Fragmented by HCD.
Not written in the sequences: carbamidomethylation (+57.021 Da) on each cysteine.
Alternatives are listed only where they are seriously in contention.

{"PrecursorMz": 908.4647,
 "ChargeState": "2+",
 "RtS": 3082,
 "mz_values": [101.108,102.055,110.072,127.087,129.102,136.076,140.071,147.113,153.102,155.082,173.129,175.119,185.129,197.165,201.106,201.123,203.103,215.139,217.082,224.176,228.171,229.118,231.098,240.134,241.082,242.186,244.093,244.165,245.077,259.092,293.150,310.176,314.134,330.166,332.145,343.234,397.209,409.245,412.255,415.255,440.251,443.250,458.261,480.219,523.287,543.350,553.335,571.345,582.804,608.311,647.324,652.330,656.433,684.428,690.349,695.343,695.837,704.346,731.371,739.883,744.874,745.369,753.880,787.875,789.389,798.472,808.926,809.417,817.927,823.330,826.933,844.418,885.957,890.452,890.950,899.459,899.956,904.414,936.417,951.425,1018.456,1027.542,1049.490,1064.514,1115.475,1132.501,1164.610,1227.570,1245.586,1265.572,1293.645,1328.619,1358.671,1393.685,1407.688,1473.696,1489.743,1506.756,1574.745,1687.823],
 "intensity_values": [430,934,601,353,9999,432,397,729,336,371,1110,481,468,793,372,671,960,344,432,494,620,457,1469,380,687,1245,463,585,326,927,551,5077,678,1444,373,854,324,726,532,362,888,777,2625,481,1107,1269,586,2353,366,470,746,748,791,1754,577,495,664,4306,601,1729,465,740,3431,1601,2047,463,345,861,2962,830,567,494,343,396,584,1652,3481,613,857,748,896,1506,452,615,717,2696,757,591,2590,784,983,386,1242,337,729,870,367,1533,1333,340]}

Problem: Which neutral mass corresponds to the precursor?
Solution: The m/z less the proton mass (1.00728), all multiplied by 2, is 1814.915 Da.

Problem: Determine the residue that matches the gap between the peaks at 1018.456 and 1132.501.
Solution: The spacing of 114.045 matches asparagine (N), whose residue mass is 114.043.

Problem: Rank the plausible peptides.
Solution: KLTDIINNDHENVKY 0.99

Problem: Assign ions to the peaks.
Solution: 101.108 a1, 102.055 Imm-E, 110.072 Imm-H, 136.076 Imm-Y, 201.123 DI-28 internal, 215.139 LT internal, 217.082 TD internal, 224.176 b2-18, 228.171 VK internal, 229.118 DI internal, 242.186 b2, 244.093 EN internal, 293.150 y2-17, 310.176 y2, 330.166 LTD internal, 343.234 b3, 409.245 y3, 440.251 b4-18, 443.250 LTDI internal, 458.261 b4, 480.219 HENV internal, 523.287 y4, 543.350 a5, 553.335 b5-18, 571.345 b5, 582.804 b10^2, 647.324 b11^2, 652.330 y5, 656.433 a6, 684.428 b6, 695.343 b12-18^2, 695.837 b12-17^2, 704.346 b12^2, 744.874 b13-18^2, 745.369 b13-17^2, 753.880 b13^2, 787.875 y13^2, 789.389 y6, 798.472 b7, 808.926 b14-18^2, 809.417 b14-17^2, 817.927 b14^2, 844.418 y14^2, 899.459 prec-18^2, 899.956 prec-17^2, 904.414 y7, 1018.456 y8, 1027.542 b9, 1115.475 y9-17, 1132.501 y9, 1164.610 b10, 1227.570 y10-18, 1245.586 y10, 1293.645 b11, 1358.671 y11, 1407.688 b12, 1473.696 y12, 1506.756 b13, 1574.745 y13, 1687.823 y14

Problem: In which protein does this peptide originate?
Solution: Glycerol-3-phosphate dehydrogenase 1-like protein (GPD1L, Q8N335), residues 51 to 65.

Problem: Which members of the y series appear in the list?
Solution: y2, y3, y4, y5, y6, y7, y8, y9, y10, y11, y12, y13 and y14.